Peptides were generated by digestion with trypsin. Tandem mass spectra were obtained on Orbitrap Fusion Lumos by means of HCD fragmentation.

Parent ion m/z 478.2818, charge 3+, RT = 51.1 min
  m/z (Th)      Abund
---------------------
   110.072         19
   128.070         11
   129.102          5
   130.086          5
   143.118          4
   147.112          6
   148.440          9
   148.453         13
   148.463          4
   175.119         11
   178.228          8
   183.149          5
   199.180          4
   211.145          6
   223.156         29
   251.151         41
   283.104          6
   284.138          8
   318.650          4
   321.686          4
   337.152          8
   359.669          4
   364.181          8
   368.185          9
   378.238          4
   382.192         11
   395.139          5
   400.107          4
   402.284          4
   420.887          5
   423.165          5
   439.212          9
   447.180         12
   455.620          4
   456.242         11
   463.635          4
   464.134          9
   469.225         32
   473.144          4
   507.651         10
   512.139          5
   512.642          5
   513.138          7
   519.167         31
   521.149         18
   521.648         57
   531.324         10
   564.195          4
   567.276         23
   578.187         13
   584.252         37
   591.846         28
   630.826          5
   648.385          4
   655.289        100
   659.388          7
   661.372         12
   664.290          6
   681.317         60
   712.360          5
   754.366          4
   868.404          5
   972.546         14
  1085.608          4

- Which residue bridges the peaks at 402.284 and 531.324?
  Observed difference: 129.040. Matching residue: glutamate (E). Residue mass: 129.043.

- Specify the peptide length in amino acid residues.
  Residues: 12.

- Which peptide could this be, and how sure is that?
  - HLPLAELQEVKR - 99%

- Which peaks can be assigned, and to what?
  - y1 +R, 175.12
- y3 +VK, 402.28
- y4 +E, 531.32
- y5 +Q, 659.39
- y8 +AEL, 972.55
- y10(2+) +PL, 591.85
- y11(2+) +L, 648.39
- b2 +HL, 251.15
- b6, 661.37
- y5-17(2+), 321.69
- a2, 223.16
- imm. H, 110.07
Likely co-fragmented peptide: HIMGQNVADYMR, 3+, precursor 478.90. Ions: b3 382.19, b4 439.21, y3 469.23, y4 584.25, y5 655.29, b6 681.32, y7 868.40